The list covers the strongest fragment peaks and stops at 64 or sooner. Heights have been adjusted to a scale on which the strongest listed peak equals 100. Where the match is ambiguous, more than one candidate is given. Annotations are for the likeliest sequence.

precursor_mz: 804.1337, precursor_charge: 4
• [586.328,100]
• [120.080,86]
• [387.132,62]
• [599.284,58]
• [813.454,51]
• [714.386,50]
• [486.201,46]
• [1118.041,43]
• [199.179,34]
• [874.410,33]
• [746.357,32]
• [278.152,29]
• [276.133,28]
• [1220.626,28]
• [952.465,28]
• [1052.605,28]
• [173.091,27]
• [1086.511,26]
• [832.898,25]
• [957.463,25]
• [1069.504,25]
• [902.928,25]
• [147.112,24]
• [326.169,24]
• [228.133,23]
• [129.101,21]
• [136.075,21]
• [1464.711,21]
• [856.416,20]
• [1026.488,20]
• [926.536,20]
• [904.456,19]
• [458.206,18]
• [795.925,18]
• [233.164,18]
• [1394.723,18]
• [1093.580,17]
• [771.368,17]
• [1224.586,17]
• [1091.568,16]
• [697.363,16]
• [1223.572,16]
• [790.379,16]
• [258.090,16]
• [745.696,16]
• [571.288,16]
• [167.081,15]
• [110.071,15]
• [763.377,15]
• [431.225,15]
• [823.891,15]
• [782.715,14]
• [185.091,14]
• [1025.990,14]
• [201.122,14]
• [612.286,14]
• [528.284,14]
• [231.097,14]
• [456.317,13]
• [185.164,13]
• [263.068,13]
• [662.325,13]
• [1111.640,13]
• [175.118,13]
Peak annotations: 147.112 (y1), 278.152 (y2), 856.416 (y7), 957.463 (y8), 1086.511 (y9), 1223.572 (y10), 612.286 (y10++), 1464.711 (y13), 832.898 (y15++), 258.090 (b2), 387.132 (b3), 486.201 (b4), 599.284 (b5), 746.357 (b6), 874.410 (b7), 129.101 (y1-H2O), 823.891 (y15-H2O++), 458.206 (a4), 571.288 (a5), 326.169 (internal-PEV), 431.225 (internal-PSFV), 110.071 (Imm-H), 120.080 (Imm-F), 136.075 (Imm-Y), 1224.586 (y10 iso1)
Sequence: C(cam)PEVLFQPSFVGM(cam)EAAGIHETTYNSIMK
Confidence: 0.65
Alternatives: C(cam)PEVLFQPSFVGME(cam)AAGIHETTYNSIMK, probability 0.05
Observed mass: 3212.506 Da

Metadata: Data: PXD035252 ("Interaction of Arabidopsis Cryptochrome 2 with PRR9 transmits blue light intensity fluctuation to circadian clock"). Taxon: Arabidopsis thaliana. Sample details: genotype: PRR9:PRR9-GFP transgenic; material: seedlings; treatment: blue light 40 µmol m-2 s-1; time: 5 h blue light from ZT0 (ZT5); medium: MS medium with 3% sucrose; extract: GFP-Trap immunoprecipitation of PRR9-GFP, on-bead trypsin digest. Digestion was done with trypsin. The instrument was Orbitrap Fusion Lumos, and the fragmentation method was HCD.